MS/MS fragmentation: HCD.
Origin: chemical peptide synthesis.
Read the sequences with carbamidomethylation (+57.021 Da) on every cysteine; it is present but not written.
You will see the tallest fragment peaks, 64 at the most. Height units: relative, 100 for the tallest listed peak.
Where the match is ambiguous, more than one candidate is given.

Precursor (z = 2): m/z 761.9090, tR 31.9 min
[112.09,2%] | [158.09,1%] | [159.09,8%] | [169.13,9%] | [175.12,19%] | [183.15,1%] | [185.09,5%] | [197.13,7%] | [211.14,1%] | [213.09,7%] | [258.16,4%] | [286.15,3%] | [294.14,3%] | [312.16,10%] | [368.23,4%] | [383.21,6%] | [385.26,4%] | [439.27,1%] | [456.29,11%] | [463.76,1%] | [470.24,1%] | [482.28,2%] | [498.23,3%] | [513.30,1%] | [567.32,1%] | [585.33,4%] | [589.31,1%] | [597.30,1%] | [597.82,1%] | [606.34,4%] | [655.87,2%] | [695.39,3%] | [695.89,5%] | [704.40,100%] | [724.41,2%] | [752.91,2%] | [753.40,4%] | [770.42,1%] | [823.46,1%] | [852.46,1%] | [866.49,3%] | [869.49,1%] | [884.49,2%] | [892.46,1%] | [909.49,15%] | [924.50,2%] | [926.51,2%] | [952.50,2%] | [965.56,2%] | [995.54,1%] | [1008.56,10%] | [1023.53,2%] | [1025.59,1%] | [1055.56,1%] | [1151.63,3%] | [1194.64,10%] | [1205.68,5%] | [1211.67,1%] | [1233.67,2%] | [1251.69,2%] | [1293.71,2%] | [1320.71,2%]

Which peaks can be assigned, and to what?
175.12  y1 +R
385.26  y3 +PL
456.29  y4 +A
585.33  y5 +E
869.49  y7 +QR
926.51  y8 +G
463.76  y8++
1025.59  y9 +V
513.30  y9++
1211.67  y10 +W
606.34  y10++
655.87  y11++ +V
704.40  y12++ +P
213.09  b2 +DP
312.16  b3 +V
498.23  b4 +W
597.30  b5 +V
158.09  y1-NH3
368.23  y3-NH3
439.27  y4-NH3
567.32  y5-H2O
724.41  y6-NH3
852.46  y7-NH3
909.49  y8-NH3
1008.56  y9-NH3
1194.64  y10-NH3
597.82  y10-NH3++
1293.71  y11-NH3
695.39  y12-H2O++
695.89  y12-NH3++
294.14  b3-H2O
185.09  a2
470.24  a4
752.91  prec-H2O++
753.40  prec-NH3++
169.13  int. PV-CO
183.15  int. PL-CO
197.13  int. PV
211.14  int. PL
258.16  int. VW-CO
286.15  int. VW
383.21  int. PVW
482.28  int. PVWV
112.09  immonium R-NH3
159.09  immonium W

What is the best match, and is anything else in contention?
DPVWVGQREAPLR
Reliability: almost certain, 99%
Other candidates: none found

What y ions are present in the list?
y1, y3, y4, y5, y7, y8, y9, y10, y11 and y12.

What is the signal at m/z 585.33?
m/z: 585.33 | Ion: y5 | Description: the last 5 residues (EAPLR), charge 1+

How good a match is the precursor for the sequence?
The deviation from the calculated m/z of 761.9099 is -1.2 ppm.